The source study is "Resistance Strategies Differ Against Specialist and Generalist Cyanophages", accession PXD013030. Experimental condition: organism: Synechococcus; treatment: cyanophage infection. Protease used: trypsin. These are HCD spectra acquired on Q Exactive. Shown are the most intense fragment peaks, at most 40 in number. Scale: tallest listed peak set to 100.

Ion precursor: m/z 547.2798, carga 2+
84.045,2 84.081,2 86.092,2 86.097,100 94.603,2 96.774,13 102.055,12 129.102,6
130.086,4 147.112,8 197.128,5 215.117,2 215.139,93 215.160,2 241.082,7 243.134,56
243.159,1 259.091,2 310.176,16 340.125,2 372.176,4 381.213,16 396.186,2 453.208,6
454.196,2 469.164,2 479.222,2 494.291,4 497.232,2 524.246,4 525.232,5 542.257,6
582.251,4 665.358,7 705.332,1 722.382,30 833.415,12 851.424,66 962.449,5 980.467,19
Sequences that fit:
1. LEEGGNLAYK	99%
Formula: C48H76N12O17
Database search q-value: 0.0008
Neutral mass: 1092.545 Da
Order taken from the database: G5-N6
Annotated peaks:
84.045 E-18 immonium
84.081 K-17 immonium
86.097 L/I immonium
102.055 E immonium
129.102 y1-18
130.086 y1-17
147.112 y1
215.139 a2
241.082 int EE-18
243.134 b2
259.091 int EE
310.176 y2
372.176 b3
381.213 y3
494.291 y4
582.251 b6-18
665.358 y6
722.382 y7
833.415 y8-18
851.424 y8
962.449 y9-18
980.467 y9